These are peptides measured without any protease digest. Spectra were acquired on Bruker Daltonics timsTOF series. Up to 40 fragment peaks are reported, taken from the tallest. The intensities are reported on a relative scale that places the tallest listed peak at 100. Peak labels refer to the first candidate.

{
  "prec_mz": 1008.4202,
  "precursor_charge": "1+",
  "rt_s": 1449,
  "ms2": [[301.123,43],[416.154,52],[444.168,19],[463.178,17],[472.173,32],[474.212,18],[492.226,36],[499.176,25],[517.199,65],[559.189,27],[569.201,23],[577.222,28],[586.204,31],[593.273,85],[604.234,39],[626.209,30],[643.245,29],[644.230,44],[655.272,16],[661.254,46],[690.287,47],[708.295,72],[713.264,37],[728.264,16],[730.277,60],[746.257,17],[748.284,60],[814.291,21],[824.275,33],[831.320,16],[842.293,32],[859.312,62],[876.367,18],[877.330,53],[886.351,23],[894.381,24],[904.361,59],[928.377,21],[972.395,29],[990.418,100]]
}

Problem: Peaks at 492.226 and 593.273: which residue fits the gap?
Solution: Observed difference: 101.047. Matching residue: threonine (T). Residue mass: 101.048.

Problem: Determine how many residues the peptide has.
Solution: Residue count: 9.

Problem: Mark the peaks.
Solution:
ion	m/z
b2	301.123
b3	416.154
y5-H2O	474.212
y5	492.226
b4	517.199
y6	593.273
b5	604.234
b6-H2O	643.245
b6-NH3	644.230
b6	661.254
y7-H2O	690.287
y7	708.295
b7-H2O	730.277
b7	748.284
b8-H2O	859.312
y8-H2O	876.367
b8	877.330
y8	894.381
parent-H2O	990.418

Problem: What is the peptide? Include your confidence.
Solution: NWDTSGSEL
Chance of being right: 99%
Alternatives: none

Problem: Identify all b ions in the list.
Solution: b2, b3, b4, b5, b6, b7 and b8.

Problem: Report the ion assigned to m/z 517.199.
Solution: Ion: b4. m/z: 517.199. Corresponds to the first 4 residues (NWDT), charge 1+.